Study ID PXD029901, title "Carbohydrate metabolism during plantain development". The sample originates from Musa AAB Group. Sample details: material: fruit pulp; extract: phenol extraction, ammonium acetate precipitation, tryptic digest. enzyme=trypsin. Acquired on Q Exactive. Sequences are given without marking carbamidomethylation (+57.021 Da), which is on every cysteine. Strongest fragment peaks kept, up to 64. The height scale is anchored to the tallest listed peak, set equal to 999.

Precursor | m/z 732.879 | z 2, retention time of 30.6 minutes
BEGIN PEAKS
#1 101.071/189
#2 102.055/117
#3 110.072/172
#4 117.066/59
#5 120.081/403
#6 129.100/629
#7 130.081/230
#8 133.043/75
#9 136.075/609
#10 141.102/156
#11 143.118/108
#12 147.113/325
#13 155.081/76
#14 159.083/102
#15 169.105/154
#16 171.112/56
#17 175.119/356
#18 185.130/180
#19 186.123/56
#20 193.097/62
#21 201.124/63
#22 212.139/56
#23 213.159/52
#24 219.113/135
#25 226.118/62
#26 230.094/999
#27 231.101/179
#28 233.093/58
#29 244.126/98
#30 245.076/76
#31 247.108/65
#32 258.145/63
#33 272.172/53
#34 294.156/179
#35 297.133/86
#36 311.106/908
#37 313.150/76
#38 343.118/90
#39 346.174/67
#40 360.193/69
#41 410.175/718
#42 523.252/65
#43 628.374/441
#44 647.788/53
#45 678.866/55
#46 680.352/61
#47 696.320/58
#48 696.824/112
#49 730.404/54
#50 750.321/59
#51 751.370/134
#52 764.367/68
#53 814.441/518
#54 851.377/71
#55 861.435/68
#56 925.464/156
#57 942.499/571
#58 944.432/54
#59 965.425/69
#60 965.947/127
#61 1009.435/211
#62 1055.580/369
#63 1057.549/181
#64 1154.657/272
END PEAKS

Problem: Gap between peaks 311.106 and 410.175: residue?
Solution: Measured gap 99.069 versus residue mass 99.068: a match to valine (V).

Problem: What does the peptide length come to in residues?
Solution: Residue count: 13.

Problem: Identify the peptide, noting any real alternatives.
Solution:
#1 YM(+15.99)VIQGEPGSVIR (99%)

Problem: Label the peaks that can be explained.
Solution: 175.119 -> y1; 628.374 -> y6; 814.441 -> y8; 942.499 -> y9; 1055.580 -> y10; 1154.657 -> y11; 311.106 -> b2; 410.175 -> b3; 523.252 -> b4; 925.464 -> y9-NH3; 247.108 -> b2-CH4SO; 346.174 -> b3-CH4SO; 155.081 -> int(PG); 213.159 -> int(VI); 360.193 -> int(M(+15.99)VI); 101.071 -> Q immonium; 102.055 -> E immonium; 136.075 -> Y immonium